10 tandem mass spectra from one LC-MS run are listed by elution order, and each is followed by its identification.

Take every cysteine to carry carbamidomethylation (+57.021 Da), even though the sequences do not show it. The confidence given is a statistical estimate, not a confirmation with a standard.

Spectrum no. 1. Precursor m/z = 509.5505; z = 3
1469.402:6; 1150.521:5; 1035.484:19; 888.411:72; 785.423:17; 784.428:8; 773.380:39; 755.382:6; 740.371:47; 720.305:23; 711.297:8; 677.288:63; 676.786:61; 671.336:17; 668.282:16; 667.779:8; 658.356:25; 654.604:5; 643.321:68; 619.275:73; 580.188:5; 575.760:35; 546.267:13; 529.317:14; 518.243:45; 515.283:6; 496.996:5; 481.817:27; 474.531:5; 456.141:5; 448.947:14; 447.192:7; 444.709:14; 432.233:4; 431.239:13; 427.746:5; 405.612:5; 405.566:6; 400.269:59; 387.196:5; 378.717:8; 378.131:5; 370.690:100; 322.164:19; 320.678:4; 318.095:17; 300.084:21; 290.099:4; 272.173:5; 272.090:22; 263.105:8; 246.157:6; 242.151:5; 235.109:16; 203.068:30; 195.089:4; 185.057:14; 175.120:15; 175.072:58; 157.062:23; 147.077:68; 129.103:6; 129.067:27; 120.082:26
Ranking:
  SSDSDFDDEEPRK [0.99]
Share of listed intensity explained: 66%
Peak annotations:
y10²⁺: 619.275
y7: 888.411
a2: 147.077
y11²⁺ isotope: 677.288
y11²⁺: 676.786
y3: 400.269
b2: 175.072
y8²⁺: 518.243
y6: 773.380
y9²⁺: 575.760
SD internal: 203.068
immonium F: 120.082
y5: 658.356
y12²⁺: 720.305
b2-H2O: 157.062
b3-H2O: 272.090
DSD-H2O internal: 300.084
y8: 1035.484
DSD internal: 318.095
DF-CO internal: 235.109
y11-NH3²⁺: 668.282
SD-H2O internal: 185.057
y4: 529.317
y7²⁺: 444.709
y11-H2O²⁺: 667.779
DF internal: 263.105
y12-H2O²⁺: 711.297
y1-H2O: 129.103
y6-H2O: 755.382
DFD internal: 378.131
y6²⁺: 387.196
y9: 1150.521
b3: 290.099
y5-H2O²⁺: 320.678

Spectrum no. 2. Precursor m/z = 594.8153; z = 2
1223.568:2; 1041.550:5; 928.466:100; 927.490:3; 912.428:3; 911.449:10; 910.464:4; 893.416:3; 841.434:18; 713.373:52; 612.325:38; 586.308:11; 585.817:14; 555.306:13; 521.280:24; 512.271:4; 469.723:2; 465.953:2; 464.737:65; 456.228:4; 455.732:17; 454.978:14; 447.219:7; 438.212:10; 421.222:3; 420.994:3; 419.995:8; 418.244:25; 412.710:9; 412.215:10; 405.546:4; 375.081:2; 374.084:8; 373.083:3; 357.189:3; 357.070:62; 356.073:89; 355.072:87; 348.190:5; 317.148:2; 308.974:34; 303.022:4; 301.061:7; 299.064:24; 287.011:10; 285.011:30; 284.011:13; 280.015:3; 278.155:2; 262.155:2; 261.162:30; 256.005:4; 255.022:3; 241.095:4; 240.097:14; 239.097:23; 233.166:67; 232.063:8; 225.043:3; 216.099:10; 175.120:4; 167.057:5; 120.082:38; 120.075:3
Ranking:
  FLSQTGHGVSR [0.99]
Share of listed intensity explained: 51%
Peak annotations:
y9: 928.466
a2: 233.166
y9²⁺: 464.737
y7: 713.373
y6: 612.325
immonium F: 120.082
b2: 261.162
y4: 418.244
y10²⁺: 521.280
y8: 841.434
b9-NH3²⁺: 455.732
y5: 555.306
y8-H2O²⁺: 412.215
SQ internal: 216.099
y8-NH3²⁺: 412.710
y10: 1041.550
b3: 348.190
y9-H2O: 910.464
y10-H2O²⁺: 512.271
y1: 175.120
y9-NH3²⁺: 456.228
y7²⁺: 357.189
y8²⁺: 421.222
SQT internal: 317.148
y5²⁺: 278.155
y2: 262.155

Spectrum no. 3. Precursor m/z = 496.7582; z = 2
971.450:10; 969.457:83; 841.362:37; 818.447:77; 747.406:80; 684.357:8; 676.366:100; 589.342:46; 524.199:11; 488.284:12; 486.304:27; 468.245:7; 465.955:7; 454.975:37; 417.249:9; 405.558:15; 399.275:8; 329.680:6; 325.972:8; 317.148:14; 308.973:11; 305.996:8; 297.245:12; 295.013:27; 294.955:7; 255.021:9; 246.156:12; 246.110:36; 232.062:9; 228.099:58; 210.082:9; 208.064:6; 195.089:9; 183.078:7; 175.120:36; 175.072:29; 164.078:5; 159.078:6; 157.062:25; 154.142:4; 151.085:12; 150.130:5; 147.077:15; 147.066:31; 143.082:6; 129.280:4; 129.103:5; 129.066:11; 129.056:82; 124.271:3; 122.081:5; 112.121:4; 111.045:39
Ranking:
  SSAASTALER [0.99]
Share of listed intensity explained: 44%
Peak annotations:
y6: 676.366
y7: 747.406
y8: 818.447
b3-H2O: 228.099
b3: 246.110
y1: 175.120
b2: 175.072
b2-H2O: 157.062
a2: 147.077
b4: 317.148
y4: 488.284
y3: 417.249
SA internal: 159.078
y6-H2O²⁺: 329.680
AA internal: 143.082

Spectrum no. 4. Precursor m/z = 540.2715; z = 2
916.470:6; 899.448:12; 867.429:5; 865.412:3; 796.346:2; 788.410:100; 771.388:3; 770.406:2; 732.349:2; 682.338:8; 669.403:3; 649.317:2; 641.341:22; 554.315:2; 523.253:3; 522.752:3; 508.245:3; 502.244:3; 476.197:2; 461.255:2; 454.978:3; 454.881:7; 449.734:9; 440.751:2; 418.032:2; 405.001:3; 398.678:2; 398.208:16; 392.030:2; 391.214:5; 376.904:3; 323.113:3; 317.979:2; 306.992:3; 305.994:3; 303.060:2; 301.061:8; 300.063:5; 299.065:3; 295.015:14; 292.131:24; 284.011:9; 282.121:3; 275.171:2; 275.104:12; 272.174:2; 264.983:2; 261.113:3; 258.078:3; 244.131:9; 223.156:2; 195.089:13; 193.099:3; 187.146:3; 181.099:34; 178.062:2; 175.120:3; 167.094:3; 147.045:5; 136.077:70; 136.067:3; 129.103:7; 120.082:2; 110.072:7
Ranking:
  YQFSRPGPQ [0.99]
Share of listed intensity explained: 59%
Peak annotations:
y7: 788.410
immonium Y: 136.077
b2: 292.131
y6: 641.341
y4: 398.208
y8-NH3: 899.448
b2-NH3: 275.104
y2: 244.131
y8-H2O²⁺: 449.734
b5: 682.338
y8: 916.470
FSR internal: 391.214
y7-NH3: 771.388
immonium F: 120.082
y7-H2O: 770.406
y5: 554.315

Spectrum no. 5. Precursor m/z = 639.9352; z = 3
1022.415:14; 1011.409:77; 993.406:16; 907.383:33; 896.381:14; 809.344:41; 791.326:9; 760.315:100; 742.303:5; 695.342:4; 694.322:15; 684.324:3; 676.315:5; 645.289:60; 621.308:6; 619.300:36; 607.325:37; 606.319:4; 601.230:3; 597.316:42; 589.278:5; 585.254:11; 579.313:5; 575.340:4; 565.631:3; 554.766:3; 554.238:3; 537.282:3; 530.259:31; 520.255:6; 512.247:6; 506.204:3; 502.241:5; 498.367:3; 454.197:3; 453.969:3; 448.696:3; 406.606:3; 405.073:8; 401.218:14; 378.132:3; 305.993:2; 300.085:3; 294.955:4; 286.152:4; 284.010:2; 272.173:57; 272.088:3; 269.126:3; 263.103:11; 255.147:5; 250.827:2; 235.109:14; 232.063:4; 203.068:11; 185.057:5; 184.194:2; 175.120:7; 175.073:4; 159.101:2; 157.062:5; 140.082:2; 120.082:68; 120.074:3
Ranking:
  (ac)-SRFSSSDSDFDDEEPR [0.99]
Share of listed intensity explained: 74%
Peak annotations:
y6: 760.315
b9: 1011.409
immonium F: 120.082
y5: 645.289
y2: 272.173
b7: 809.344
y7: 907.383
y4: 530.259
b9-H2O: 993.406
b6: 694.322
b8: 896.381
y3: 401.218
y8: 1022.415
FS internal: 235.109
SD internal: 203.068
DF internal: 263.103
y1: 175.120
b4: 520.255
y4-H2O: 512.247
b6-H2O: 676.315
y2-NH3: 255.147
SS-H2O internal: 157.062
b4-H2O: 502.241
b5-H2O: 589.278
SD-H2O internal: 185.057
y6-H2O: 742.303
SS internal: 175.073
b2: 286.152
b2-NH3: 269.126
y7²⁺: 454.197
DFD internal: 378.132
b8²⁺: 448.696
b9²⁺: 506.204

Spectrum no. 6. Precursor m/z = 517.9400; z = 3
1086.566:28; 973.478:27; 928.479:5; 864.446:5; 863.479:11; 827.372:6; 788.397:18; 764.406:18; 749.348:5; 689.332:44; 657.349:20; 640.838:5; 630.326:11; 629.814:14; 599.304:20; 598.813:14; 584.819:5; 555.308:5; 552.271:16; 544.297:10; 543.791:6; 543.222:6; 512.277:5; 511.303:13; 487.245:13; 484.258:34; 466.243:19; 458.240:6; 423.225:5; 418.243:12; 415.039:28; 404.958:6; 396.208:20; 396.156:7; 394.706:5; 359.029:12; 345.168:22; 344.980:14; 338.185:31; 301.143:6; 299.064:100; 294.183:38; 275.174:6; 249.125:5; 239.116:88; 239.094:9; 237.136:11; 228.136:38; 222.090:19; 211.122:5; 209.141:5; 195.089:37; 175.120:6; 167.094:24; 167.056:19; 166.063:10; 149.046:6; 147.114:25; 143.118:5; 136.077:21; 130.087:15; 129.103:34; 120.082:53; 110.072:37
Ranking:
  THVQIGQVHEEFK [0.99]
Share of listed intensity explained: 62%
Peak annotations:
b2: 239.116
immonium F: 120.082
y5: 689.332
VQ internal: 228.136
y2: 294.183
immonium H: 110.072
y12³⁺: 484.258
y1-H2O: 129.103
b3: 338.185
y9: 1086.566
y8: 973.478
y1: 147.114
y5²⁺: 345.168
y10-NH3²⁺: 599.304
y11²⁺: 657.349
b4: 466.243
y6: 788.397
b7: 764.406
y4: 552.271
y1-NH3: 130.087
y10-H2O²⁺: 598.813
b11²⁺: 629.814
y8²⁺: 487.245
HV internal: 237.136
b8: 863.479
HEE internal: 396.156
y9²⁺: 543.791
HEEF internal: 543.222
y3: 423.225
y6²⁺: 394.706
HV-CO internal: 209.141
a2: 211.122

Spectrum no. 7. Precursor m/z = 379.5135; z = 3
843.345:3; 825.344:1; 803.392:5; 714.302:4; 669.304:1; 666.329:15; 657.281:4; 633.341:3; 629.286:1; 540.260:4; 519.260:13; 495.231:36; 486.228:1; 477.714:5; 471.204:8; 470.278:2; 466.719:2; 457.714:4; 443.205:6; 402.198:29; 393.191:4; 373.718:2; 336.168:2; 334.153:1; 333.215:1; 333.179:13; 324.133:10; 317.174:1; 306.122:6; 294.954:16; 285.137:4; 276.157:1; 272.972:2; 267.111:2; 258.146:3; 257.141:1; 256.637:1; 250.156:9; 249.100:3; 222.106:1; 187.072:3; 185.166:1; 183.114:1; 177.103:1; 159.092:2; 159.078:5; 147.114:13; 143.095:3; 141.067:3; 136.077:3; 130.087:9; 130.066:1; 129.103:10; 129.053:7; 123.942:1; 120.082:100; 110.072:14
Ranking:
  FGEHFWGEK [0.99]
Share of listed intensity explained: 79%
Peak annotations:
immonium F: 120.082
y8²⁺: 495.231
y6²⁺: 402.198
y5: 666.329
immonium H: 110.072
y4: 519.260
y1: 147.114
y3: 333.179
GEH internal: 324.133
y1-H2O: 129.103
y1-NH3: 130.087
b4: 471.204
a4: 443.205
GEH-H2O internal: 306.122
y6: 803.392
GE-CO internal: 159.078
y6-H2O²⁺: 393.191
y7-H2O²⁺: 457.714
HF internal: 285.137
EH-H2O internal: 249.100
y2-H2O: 258.146
GE internal: 187.072
immonium W: 159.092
EH internal: 267.111
y7²⁺: 466.719
y8-H2O²⁺: 486.228
HF-CO internal: 257.141
y2: 276.157
a2: 177.103

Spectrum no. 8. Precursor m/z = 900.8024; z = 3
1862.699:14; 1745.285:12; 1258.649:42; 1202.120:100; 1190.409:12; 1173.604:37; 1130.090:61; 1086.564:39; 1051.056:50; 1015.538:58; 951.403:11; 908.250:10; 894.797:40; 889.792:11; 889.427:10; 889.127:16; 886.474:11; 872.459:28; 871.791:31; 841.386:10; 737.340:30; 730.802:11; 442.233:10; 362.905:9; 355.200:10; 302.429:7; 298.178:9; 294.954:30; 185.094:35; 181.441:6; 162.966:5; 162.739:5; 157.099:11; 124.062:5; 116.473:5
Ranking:
  SPLGSSAASTALERPSFLSQTGHGVSR [0.90]
Share of listed intensity explained: 67%
Peak annotations:
y24²⁺: 1202.120
y22²⁺: 1130.090
y19²⁺: 1015.538
y20²⁺: 1051.056
y25²⁺: 1258.649
precursor-H2O³⁺: 894.797
y21²⁺: 1086.564
y23²⁺: 1173.604
b2: 185.094
y26³⁺: 871.791
a2: 157.099
b4: 355.200
b5: 442.233
b3: 298.178

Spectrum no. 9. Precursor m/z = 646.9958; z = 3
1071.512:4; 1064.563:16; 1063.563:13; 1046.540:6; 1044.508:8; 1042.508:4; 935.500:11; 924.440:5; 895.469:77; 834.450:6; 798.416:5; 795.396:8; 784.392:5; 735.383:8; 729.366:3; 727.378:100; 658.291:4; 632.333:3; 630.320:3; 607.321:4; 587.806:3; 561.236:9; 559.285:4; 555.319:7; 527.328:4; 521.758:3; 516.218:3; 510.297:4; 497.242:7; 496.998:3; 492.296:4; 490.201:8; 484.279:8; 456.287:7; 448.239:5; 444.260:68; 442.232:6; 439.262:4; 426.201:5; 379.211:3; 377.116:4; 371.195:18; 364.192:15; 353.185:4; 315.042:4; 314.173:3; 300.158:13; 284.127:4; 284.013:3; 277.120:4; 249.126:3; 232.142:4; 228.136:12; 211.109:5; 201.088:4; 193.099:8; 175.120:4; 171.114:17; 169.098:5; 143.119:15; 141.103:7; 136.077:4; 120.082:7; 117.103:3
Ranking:
  GLEALAGGDLM(ox)PAPADPTAR [0.99]
Share of listed intensity explained: 66%
Peak annotations:
y7: 727.378
y9: 895.469
y4: 444.260
b4: 371.195
b2: 171.114
a2: 143.119
y7²⁺: 364.192
b3: 300.158
b11: 1044.508
b5: 484.279
b6: 555.319
a5: 456.287
PA-CO internal: 141.103
b9: 784.392
PA internal: 169.098
y8: 798.416
y9²⁺: 448.239
y5: 559.285
y10: 1042.508
y1: 175.120
EA internal: 201.088
b4-H2O: 353.185
PAD internal: 284.127
LEA internal: 314.173
y6: 630.320
y10²⁺: 521.758

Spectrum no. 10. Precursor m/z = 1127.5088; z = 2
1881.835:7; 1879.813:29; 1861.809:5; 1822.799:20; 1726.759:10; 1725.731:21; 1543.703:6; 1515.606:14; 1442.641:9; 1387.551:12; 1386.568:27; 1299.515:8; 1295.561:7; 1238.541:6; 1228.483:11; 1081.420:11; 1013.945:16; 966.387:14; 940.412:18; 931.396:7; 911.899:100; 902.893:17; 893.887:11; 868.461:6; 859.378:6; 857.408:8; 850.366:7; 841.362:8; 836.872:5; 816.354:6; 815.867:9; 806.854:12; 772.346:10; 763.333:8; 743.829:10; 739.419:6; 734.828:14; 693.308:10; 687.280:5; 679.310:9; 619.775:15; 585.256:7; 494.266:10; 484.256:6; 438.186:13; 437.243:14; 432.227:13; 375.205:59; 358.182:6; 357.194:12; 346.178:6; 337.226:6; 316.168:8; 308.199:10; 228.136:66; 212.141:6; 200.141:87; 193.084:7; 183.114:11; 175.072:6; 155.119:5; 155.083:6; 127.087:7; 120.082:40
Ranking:
  NLFGPPLESAFDHEDFTGSSS [0.99]
Share of listed intensity explained: 69%
Peak annotations:
y17²⁺: 911.899
a2: 200.141
b2: 228.136
b3: 375.205
immonium F: 120.082
y18: 1879.813
y16: 1725.731
y17: 1822.799
y18²⁺: 940.412
y17-H2O²⁺: 902.893
y19²⁺: 1013.945
y9: 966.387
PPLE internal: 437.243
y14: 1515.606
y5: 438.186
b4: 432.227
b3-H2O: 357.194
y11: 1228.483
y10: 1081.420
PPL internal: 308.199
y12: 1299.515
y2: 193.084
GP-CO internal: 127.087
y6: 585.256
y18-H2O²⁺: 931.396
y2-H2O: 175.072
b8: 868.461
GP internal: 155.083
b3-NH3: 358.182
b7: 739.419
y18-H2O: 1861.809

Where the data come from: The sample material stems from Homo sapiens. Fragmentation | HCD.